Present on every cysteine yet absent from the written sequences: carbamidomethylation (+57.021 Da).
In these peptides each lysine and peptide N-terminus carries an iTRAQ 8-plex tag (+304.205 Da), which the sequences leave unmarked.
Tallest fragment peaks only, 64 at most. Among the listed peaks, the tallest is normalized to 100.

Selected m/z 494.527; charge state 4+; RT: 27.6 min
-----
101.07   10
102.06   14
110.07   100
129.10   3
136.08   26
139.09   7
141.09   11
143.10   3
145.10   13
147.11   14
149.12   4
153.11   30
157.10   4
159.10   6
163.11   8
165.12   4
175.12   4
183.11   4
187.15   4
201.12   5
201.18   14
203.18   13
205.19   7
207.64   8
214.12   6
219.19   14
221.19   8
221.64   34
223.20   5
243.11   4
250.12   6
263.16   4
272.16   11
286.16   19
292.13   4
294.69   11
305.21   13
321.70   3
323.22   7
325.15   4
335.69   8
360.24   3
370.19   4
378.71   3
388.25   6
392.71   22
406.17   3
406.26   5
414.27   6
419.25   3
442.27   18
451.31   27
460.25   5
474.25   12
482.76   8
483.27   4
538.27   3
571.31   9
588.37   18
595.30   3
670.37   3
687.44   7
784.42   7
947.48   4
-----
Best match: HEVNYQNVVHK, very strong, 99%
PTMs: only the fixed ones | Elemental formula: C74[13C]14H139N25[15N]2O24 | Calculated monoisotopic mass: 1974.0897 Da | Matched intensity: 59% | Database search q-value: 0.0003 | Taxon: Capra hircus | Neutral mass: 1974.079 Da
Matched peaks:
  451.31 y1
  588.37 y2
  294.69 y2²⁺
  687.44 y3
  442.27 b1
  221.64 b1²⁺
  571.31 b2
  286.16 b2²⁺
  670.37 b3
  335.69 b3²⁺
  784.42 b4
  392.71 b4²⁺
  947.48 b5
  474.25 b5²⁺
  538.27 b6²⁺
  595.30 b7²⁺
  414.27 a1
  214.12 internal VN
  243.11 internal QN
  292.13 internal YQ
  101.07 Q immonium
  102.06 E immonium
  110.07 H immonium
  136.08 Y immonium
  305.21 whole tag

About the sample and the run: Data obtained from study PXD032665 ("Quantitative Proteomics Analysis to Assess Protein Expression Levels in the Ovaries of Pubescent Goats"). Sampled organism(s): Capra hircus. Sample conditions: strain: Anhui white goat; material: ovary; itraq mix: prepubertal and pubertal ovaries. The digest was prepared with trypsin. The instrument used was Q Exactive HF.